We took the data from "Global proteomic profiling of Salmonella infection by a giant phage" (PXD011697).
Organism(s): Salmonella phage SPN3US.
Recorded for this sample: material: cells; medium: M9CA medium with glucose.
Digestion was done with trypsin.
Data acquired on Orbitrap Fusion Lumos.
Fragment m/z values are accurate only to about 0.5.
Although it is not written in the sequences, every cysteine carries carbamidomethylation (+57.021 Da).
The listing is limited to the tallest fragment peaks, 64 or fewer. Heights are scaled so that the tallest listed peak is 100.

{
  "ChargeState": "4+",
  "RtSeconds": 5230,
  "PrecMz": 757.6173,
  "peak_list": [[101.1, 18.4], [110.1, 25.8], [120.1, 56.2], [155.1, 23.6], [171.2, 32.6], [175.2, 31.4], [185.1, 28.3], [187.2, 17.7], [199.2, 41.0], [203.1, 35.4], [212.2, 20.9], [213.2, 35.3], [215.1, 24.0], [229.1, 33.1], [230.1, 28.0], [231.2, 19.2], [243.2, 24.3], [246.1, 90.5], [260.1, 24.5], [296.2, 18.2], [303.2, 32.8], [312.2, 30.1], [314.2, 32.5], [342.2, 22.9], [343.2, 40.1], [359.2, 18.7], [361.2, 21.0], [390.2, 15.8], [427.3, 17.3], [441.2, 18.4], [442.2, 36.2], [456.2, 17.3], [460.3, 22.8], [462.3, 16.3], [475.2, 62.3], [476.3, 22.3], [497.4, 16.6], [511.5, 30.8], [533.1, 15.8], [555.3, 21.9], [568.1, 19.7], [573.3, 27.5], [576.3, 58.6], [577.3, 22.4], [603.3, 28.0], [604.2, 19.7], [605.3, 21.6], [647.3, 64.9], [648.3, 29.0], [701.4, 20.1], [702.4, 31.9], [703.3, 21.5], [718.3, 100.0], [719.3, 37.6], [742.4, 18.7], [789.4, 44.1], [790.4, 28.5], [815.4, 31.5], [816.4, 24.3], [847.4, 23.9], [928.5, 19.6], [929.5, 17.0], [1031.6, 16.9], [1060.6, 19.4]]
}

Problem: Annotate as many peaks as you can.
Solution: [(175.2, "y1 +R"), (246.1, "y2 +A"), (361.2, "y3 +D"), (475.2, "y5 +GG"), (576.3, "y6 +T"), (647.3, "y7 +A"), (718.3, "y8 +A"), (789.4, "y9 +A"), (1031.6, "y11 +NQ"), (359.2, "b3 +VMQ"), (460.3, "b4 +T"), (573.3, "b5 +L"), (229.1, "y2-NH3"), (442.2, "b4-H2O"), (555.3, "b5-H2O"), (203.1, "a2"), (110.1, "Imm-H"), (120.1, "Imm-F"), (476.3, "y5 M+1"), (577.3, "y6 M+1"), (648.3, "y7 M+1"), (790.4, "y9 M+1")]

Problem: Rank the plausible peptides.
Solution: VMQTLPDVEQAVAHACVFNQAAATGGDAR (prob. 99%)

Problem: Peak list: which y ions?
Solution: y1, y2, y3, y5, y6, y7, y8, y9 and y11.

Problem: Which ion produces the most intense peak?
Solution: The ion observed at m/z 718.3 is y8. It represents the last 8 residues (AATGGDAR), charge 1+.

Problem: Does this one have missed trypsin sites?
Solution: None.

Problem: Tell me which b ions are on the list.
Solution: b3, b4 and b5.